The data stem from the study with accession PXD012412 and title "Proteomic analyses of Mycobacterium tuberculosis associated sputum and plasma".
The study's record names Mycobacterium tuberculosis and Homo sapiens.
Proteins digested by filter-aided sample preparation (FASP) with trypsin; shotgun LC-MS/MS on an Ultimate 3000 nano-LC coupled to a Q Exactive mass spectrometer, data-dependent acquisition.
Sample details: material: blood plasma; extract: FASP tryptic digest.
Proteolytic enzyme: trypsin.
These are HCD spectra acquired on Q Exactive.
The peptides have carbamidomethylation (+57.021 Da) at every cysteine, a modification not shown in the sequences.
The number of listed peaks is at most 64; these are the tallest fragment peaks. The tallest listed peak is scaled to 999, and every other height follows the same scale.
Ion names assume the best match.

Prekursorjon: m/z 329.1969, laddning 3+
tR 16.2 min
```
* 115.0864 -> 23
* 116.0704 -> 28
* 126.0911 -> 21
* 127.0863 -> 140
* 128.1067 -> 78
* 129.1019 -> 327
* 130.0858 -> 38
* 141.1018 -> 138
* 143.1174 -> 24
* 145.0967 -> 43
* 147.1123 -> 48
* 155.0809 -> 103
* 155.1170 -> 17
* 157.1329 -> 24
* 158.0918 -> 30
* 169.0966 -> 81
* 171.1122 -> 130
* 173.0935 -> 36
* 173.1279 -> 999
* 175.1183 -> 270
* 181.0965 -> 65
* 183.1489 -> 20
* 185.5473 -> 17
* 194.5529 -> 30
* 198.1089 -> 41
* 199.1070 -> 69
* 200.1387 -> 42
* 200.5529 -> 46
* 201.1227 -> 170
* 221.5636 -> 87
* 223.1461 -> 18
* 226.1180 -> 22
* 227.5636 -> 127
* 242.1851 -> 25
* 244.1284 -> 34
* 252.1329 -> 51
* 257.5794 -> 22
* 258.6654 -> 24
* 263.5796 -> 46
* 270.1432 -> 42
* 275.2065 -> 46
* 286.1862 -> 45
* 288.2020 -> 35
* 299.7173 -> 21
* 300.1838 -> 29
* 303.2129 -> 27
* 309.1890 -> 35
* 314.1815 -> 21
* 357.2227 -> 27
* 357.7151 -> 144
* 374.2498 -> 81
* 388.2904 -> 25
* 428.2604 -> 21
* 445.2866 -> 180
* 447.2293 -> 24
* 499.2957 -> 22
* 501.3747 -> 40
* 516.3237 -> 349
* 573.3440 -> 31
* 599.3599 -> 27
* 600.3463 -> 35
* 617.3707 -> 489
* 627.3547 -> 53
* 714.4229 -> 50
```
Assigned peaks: {"y1 +R": 175.1183, "y2 +K": 303.2129, "y3 +A": 374.2498, "y4 +A": 445.2866, "y4²⁺": 223.1461, "y5 +A": 516.3237, "y5²⁺": 258.6654, "y6 +T": 617.3707, "y6²⁺": 309.1890, "y7 +P": 714.4229, "y7²⁺": 357.7151, "b2 +SL": 201.1227, "y1-NH3": 158.0918, "y2-NH3": 286.1862, "y3-NH3": 357.2227, "y4-NH3": 428.2604, "y5-NH3": 499.2957, "y6-H2O": 599.3599, "y6-NH3": 600.3463, "y6-H2O²⁺": 300.1838, "a2": 173.1279, "AP-CO internal": 141.1018, "AP internal": 169.0966, "PT-CO internal": 171.1122, "PT-H2O internal": 181.0965, "PT internal": 199.1070, "AK internal": 200.1387, "TAA-H2O internal": 226.1180, "TAA internal": 244.1284, "APT-H2O internal": 252.1329, "APT internal": 270.1432}
Proposed sequence: SLAPTAAAKR - near certain
PTMs: none
Formula: C42H76N14O13
Calculated monoisotopic mass: 984.5716 Da
Precursor mass error: -2.8 ppm
Explained intensity: 69%
Bond coverage: 8 of 9
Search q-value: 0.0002
From protein: Inter-alpha-trypsin inhibitor heavy chain H2 (ITIH2, P19823)
Neutral mass: 984.569 Da
Order not shown by the fragments: S1-L2